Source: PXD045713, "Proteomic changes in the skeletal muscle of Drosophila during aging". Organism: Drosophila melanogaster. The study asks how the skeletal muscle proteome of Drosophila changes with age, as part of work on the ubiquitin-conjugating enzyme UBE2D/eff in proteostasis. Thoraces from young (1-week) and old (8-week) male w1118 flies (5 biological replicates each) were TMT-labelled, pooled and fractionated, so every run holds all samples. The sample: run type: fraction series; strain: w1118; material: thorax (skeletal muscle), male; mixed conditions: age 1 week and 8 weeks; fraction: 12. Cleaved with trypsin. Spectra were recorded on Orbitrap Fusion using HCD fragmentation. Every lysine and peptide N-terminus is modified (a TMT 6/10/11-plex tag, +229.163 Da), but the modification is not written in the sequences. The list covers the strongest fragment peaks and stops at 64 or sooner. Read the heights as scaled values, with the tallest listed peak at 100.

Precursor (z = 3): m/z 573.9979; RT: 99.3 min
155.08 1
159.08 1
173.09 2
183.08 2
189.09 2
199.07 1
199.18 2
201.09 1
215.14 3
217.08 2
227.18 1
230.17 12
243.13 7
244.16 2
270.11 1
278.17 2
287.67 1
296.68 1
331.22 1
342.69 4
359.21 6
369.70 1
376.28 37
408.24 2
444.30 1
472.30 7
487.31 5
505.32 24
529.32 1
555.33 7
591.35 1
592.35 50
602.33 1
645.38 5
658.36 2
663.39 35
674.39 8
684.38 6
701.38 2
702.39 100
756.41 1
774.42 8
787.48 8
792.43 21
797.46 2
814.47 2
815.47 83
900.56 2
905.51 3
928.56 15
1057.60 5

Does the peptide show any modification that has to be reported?
No modification to report.

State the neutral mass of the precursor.
Applying (m/z − 1.00728) × 3 yields 1718.972 Da.

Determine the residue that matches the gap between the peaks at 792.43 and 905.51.
The gap comes to 113.08. The residue that fits is leucine or isoleucine (L/I), residue mass 113.08.

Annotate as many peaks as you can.
159.08 -> int AS, 173.09 -> int EA-CO, 183.08 -> int EA-H2O, 189.09 -> int SE-CO, 199.07 -> int SE-H2O, 199.18 -> int LL-CO, 201.09 -> int EA, 215.14 -> int LT, 217.08 -> int SE, 227.18 -> int LL, 230.17 -> whole tag, 243.13 -> int EL, 244.16 -> y2-H2O²⁺, 287.67 -> y3-H2O²⁺, 296.68 -> y3²⁺, 331.22 -> a1, 359.21 -> b1, 376.28 -> y1, 444.30 -> a2, 472.30 -> b2, 487.31 -> y2-H2O, 505.32 -> y2, 555.33 -> b3-H2O, 592.35 -> y3, 645.38 -> y4-H2O, 663.39 -> y4, 674.39 -> a4, 684.38 -> b4-H2O, 702.39 -> b4, 774.42 -> y5-H2O, 787.48 -> a5, 792.43 -> y5, 797.46 -> b5-H2O, 815.47 -> b5, 900.56 -> a6, 905.51 -> y6, 928.56 -> b6, 1057.60 -> b7

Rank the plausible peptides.
ELTELLEASEK [very strong]